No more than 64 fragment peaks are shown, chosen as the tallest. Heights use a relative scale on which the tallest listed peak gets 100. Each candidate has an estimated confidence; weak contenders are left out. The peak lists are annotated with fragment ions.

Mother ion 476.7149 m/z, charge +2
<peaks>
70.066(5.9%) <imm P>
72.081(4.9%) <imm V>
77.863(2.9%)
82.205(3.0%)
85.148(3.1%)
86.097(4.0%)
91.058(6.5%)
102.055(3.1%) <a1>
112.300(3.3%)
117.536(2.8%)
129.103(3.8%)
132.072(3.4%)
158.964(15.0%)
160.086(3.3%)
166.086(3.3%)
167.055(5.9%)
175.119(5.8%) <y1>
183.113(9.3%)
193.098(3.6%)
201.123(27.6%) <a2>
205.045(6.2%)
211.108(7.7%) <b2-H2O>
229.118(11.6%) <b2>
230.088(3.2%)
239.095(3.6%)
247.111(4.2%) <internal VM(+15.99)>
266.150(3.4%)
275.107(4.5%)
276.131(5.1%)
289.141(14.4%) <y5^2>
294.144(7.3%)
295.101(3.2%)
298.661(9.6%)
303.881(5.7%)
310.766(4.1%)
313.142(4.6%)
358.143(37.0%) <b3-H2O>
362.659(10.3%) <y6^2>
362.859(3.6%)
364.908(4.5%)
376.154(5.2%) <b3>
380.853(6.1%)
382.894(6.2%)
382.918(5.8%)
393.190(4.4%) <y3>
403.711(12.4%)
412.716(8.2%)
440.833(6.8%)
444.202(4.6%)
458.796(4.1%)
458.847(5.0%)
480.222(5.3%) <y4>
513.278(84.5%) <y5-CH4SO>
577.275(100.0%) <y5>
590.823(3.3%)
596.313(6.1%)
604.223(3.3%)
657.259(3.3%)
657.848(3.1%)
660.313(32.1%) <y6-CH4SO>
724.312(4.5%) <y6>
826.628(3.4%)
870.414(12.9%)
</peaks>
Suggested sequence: EVM(+15.99)PSAM(+15.99)R
Confidence in the match: 99%
Also possible: -
Chemical formula: C37H65N11O14S2
Precursor error: -0.1 ppm
Intensity explained: 61%
Protein: AAA family ATPase, CDC48 subfamily protein (cdc48-6, A0A060HU21)
Protein positions: 431-438
Measured neutral mass: 951.415 Da
Residues the ladder does not order: E1-V2, A6-M7

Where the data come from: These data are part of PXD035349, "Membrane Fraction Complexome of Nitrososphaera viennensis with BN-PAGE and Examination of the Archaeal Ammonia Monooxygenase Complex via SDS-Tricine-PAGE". In terms of species, the sample is from Nitrososphaera viennensis EN76. Sample details: strain: EN76; material: membrane fraction; medium: freshwater medium with ammonium chloride and pyruvate; setting: continuous bioreactor culture; extract: n-dodecyl-beta-D-maltoside solubilised membrane proteins, gel bands. The sample was digested using trypsin. Acquisition instrument: Q Exactive HF. Where isotope peaks gave a fragment's charge, it was converted to its singly charged m/z.